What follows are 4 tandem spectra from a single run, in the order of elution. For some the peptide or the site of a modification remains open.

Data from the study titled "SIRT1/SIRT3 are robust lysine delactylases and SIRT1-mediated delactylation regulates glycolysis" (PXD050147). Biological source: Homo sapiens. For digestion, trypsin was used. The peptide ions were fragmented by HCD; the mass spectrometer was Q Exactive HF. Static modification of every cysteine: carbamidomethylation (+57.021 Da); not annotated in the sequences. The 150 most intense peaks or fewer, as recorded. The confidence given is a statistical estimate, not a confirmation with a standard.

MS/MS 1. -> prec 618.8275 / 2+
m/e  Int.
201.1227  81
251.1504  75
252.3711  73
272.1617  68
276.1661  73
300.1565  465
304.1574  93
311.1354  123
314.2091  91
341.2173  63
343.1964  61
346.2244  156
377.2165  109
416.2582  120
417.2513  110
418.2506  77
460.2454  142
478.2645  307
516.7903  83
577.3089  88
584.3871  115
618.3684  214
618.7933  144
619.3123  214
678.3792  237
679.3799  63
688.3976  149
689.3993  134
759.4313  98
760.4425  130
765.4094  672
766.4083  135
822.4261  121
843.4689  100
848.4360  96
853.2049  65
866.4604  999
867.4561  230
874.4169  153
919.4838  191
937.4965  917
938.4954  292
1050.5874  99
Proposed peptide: ADIATSK(+72.02)TTTR, leaning, 75%; alternatively something unlisted, doubtful, 25%
Explained peaks: 272.1617 (a3), 276.1661 (y2), 300.1565 (b3), 377.2165 (y3), 478.2645 (y4), 516.7903 (y9-H2O++), 678.3792 (y5), 679.3799 (y5 13C), 765.4094 (y6), 766.4083 (y6 13C), 866.4604 (y7), 867.4561 (y7 13C), 919.4838 (y8-H2O), 937.4965 (y8), 938.4954 (y8 13C), 1050.5874 (y9)

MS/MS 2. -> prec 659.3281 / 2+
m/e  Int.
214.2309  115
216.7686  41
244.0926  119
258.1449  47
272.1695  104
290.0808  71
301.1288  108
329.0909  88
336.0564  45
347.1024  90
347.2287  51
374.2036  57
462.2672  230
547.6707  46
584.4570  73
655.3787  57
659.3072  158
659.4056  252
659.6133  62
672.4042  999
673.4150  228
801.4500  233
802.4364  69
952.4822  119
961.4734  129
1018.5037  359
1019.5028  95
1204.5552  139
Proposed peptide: LGEGCEPISK(+72.02)R, fairly confident, 90%
Modified residues: lactylation on K10
Theoretical neutral mass: 1316.6395 Da
Protein: tRNA methyltransferase 10 homolog A (TRMT10A, Q8TBZ6)
Position in protein: 33-43
Explained peaks: 244.0926 (internal GEG), 290.0808 (internal CE), 329.0909 (internal EGC-H2O), 347.1024 (internal EGC), 462.2672 (y3), 655.3787 (y5-NH3), 672.4042 (y5), 801.4500 (y6), 961.4734 (y7), 1018.5037 (y8), 1019.5028 (y8 13C), 1204.5552 (y10)

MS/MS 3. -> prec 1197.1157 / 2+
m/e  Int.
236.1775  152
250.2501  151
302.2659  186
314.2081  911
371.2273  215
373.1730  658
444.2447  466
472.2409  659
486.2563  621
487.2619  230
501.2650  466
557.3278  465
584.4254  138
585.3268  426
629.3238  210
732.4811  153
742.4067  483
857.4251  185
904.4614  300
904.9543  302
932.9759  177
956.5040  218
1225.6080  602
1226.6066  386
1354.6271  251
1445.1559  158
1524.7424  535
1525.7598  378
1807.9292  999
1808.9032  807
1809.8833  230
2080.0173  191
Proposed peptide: IK(+72.02)GDVPSVGLEGPDVDLQGPEAK via the M+1 peak, fairly confident, 90%
Modified residues: lactylation on K2
Theoretical neutral mass: 2391.2169 Da
Protein: Neuroblast differentiation-associated protein AHNAK (AHNAK, Q09666)
Position in protein: 5208-5230
Explained peaks: 314.2081 (b2), 371.2273 (b3), 373.1730 (internal K(+72.02)GD), 444.2447 (y4), 472.2409 (internal K(+72.02)GDV), 486.2563 (b4), 487.2619 (b4 13C), 501.2650 (y5), 557.3278 (a5), 585.3268 (b5), 629.3238 (y6), 742.4067 (y7), 857.4251 (y8), 904.4614 (y18++), 956.5040 (y9), 1225.6080 (y12), 1226.6066 (y12 13C), 1354.6271 (y13), 1524.7424 (y15), 1807.9292 (y18)

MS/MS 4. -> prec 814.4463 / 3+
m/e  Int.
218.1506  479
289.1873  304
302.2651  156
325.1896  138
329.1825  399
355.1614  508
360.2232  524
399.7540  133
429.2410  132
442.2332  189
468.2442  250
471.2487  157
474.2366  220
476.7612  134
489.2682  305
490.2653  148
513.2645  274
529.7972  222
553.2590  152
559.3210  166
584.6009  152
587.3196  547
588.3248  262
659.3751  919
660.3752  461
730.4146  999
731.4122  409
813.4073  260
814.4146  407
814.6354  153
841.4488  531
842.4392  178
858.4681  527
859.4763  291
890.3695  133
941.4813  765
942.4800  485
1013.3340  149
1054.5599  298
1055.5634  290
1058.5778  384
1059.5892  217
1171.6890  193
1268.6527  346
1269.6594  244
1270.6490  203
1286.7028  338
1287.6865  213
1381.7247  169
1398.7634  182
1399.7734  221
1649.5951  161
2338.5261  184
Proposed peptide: LPTFGAPEQLVDLK(+72.02)QAGLEAAAK via the M+2 peak, fairly confident, 90%
Modified residues: lactylation on K14
Theoretical neutral mass: 2438.3057 Da
Protein: E3 ubiquitin/ISG15 ligase TRIM25 (TRIM25, Q14258)
Position in protein: 403-425
Explained peaks: 218.1506 (y2), 289.1873 (y3), 329.1825 (internal K(+72.02)Q), 355.1614 (internal PEQ), 360.2232 (y4), 468.2442 (internal PEQL), 471.2487 (y5-H2O), 474.2366 (internal PTFGA), 489.2682 (y5), 529.7972 (y10++), 587.3196 (b6), 588.3248 (b6 13C), 659.3751 (y7), 660.3752 (y7 13C), 730.4146 (y8), 731.4122 (y8 13C), 841.4488 (y9-NH3), 858.4681 (y9), 859.4763 (y9 13C), 941.4813 (b9), 942.4800 (b9 13C), 1054.5599 (b10), 1055.5634 (b10 13C), 1058.5778 (y10), 1059.5892 (y10 13C), 1171.6890 (y11), 1268.6527 (b12), 1269.6594 (b12 13C), 1286.7028 (y12), 1381.7247 (b13)